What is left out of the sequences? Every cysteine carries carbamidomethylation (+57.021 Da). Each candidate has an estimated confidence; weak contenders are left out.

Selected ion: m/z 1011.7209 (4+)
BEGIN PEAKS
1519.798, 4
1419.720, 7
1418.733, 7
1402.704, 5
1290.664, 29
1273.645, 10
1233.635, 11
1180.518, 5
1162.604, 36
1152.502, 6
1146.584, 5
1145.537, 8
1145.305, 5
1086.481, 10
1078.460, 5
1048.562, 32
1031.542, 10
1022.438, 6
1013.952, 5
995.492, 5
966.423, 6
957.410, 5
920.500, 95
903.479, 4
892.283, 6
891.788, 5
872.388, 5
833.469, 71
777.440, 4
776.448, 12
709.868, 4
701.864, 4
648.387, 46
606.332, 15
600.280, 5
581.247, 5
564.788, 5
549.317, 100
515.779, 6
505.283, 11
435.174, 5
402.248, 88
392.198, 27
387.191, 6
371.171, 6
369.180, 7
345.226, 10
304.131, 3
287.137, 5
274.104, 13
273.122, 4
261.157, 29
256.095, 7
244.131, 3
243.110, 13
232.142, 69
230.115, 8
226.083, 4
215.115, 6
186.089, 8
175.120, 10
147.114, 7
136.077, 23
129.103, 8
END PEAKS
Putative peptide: IYDTKLGTDKCDNSSM[Oxidation]SLQMGYTQGANQSGQVFGLGR
Assignment confidence: 0.45
Other possibilities: IYDTKLGTDKCDNSSMSLQM[Oxidation]GYTQGANQSGQVFGLGR 0.45
Protein's organism: Homo sapiens
Neutral mass: 4042.854 Da
Fragment ions (first sequence): y1 175.120 | y2 232.142 | y3 345.226 | y4 402.248 | y5 549.317 | y6 648.387 | y7 776.448 | y8 833.469 | y9 920.500 | y10 1048.562 | y11 1162.604 | y12 1233.635 | y13 1290.664 | y14 1418.733 | y14²⁺ 709.868 | y2-NH3 215.115 | y9-NH3 903.479 | y10-NH3 1031.542 | y10-H2O²⁺ 515.779 | y13-NH3 1273.645 | internal QG 186.089 | internal TQ 230.115 | internal NQ 243.110 | internal DK 244.131 | internal GTD-H2O 256.095 | internal QSG 273.122 | internal GTD 274.104 | internal TQG 287.137 | internal QGAN 371.171 | internal LGTD 387.191 | Imm-Y 136.077

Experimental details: Sample: Homo sapiens. Acquired with HCD fragmentation.